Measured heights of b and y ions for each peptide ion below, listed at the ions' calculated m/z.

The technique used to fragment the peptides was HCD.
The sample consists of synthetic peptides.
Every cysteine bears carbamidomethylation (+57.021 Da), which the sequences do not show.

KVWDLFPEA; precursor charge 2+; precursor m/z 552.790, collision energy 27
219.098 : 4 y2, 228.171 : 2 b2, 316.150 : 90 y3, 395.218 : 2 b6++,
414.250 : 4 b3, 443.745 : 4 b7++, 463.219 : 11 y4, 529.277 : 5 b4,
642.361 : 17 b5, 789.429 : 100 b6, 886.482 : 2 b7, 1015.525 : 10 b8

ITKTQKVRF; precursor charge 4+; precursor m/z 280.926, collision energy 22
211.132 : 2 y3++, 302.855 : 2 y7+++, 322.187 : 7 y2, 336.538 : 100 y8+++,
339.208 : 1 y5++, 389.732 : 28 y6++, 421.256 : 19 y3, 453.780 : 23 y7++,
549.351 : 12 y4, 677.409 : 2 y5, 778.457 : 3 y6

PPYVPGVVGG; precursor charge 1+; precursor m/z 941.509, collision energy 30
195.113 : 3 b2, 232.129 : 2 y3, 358.176 : 42 b3, 457.245 : 100 b4,
485.272 : 69 y6, 554.297 : 2 b5, 584.340 : 10 y7, 611.319 : 9 b6,
710.387 : 23 b7, 809.456 : 18 b8, 844.456 : 3 y9, 866.477 : 2 b9

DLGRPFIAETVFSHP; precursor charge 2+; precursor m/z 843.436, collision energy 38
116.071 : 39 y1, 229.118 : 30 b2, 253.130 : 60 y2, 340.162 : 20 y3,
435.745 : 16 b8++, 442.241 : 60 b4, 487.230 : 14 y4, 500.267 : 34 b9++,
550.790 : 34 b10++, 686.362 : 19 b6, 799.446 : 53 b7, 870.483 : 38 b8,
999.526 : 100 b9, 1000.510 : 28 y9, 1100.573 : 97 b10, 1199.642 : 94 b11,
1346.710 : 55 b12, 1433.742 : 91 b13

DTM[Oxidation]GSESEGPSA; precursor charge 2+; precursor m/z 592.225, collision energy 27
177.087 : 13 y2, 217.082 : 16 b2, 274.140 : 100 y3, 331.161 : 83 y4,
364.117 : 19 b3, 421.139 : 24 b4, 460.204 : 16 y5, 508.171 : 21 b5,
547.236 : 40 y6, 637.213 : 29 b6, 676.278 : 10 y7, 724.245 : 12 b7,
763.310 : 3 y8, 820.332 : 16 y9, 853.288 : 19 b8, 910.309 : 49 b9,
967.367 : 5 y10, 1007.362 : 2 b10, 1094.394 : 2 b11